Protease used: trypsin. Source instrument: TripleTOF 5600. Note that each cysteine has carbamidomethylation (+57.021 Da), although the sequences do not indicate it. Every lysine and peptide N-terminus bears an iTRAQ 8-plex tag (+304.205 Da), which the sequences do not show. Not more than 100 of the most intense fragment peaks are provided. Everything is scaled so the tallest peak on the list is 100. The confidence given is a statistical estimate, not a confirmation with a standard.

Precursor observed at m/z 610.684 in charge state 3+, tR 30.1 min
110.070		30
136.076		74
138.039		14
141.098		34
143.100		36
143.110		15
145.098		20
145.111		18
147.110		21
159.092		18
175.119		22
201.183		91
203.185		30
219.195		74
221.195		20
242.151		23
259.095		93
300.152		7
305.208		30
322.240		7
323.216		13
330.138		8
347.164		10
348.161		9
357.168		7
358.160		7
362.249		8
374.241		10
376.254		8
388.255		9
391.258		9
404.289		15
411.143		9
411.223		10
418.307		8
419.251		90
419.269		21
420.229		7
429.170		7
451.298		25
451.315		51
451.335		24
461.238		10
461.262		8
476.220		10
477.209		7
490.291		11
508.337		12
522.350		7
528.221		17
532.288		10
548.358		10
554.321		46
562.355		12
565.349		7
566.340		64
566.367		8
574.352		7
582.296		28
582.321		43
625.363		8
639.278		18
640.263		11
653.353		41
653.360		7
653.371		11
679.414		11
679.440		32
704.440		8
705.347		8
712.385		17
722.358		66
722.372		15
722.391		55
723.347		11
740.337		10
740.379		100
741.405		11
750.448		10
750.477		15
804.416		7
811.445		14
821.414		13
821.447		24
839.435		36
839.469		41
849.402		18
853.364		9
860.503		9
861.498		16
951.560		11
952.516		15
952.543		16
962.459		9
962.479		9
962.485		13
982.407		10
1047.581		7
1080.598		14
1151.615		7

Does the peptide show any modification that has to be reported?
Negative.

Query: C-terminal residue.
Lysine, i.e. K.

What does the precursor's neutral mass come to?
With 1.00728 as the proton mass, (m/z − 1.00728) × 3 = 1829.030 Da.

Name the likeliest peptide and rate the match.
NYASVLQAIDK
Est. probability: 0.99

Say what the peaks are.
451.315 -> y1+, 566.340 -> y2+, 679.440 -> y3+, 750.477 -> y4+, 419.251 -> b1+, 582.321 -> b2+, 653.353 -> b3+, 740.379 -> b4+, 839.469 -> b5+, 952.543 -> b6+, 1080.598 -> b7+, 1151.615 -> b8+, 860.503 -> y5-H2O+, 861.498 -> y5-NH3+, 722.372 -> b4-H2O+, 723.347 -> b4-NH3+, 821.447 -> b5-H2O+, 391.258 -> a1+, 554.321 -> a2+, 625.363 -> a3+, 136.076 -> immonium Y

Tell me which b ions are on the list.
b1, b2, b3, b4, b5, b6, b7 and b8.

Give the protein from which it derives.
Protoporphyrinogen oxidase (Ahy_A06g029791, A0A445CUA1), residues 455 to 465.

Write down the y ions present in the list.
y1, y2, y3 and y4.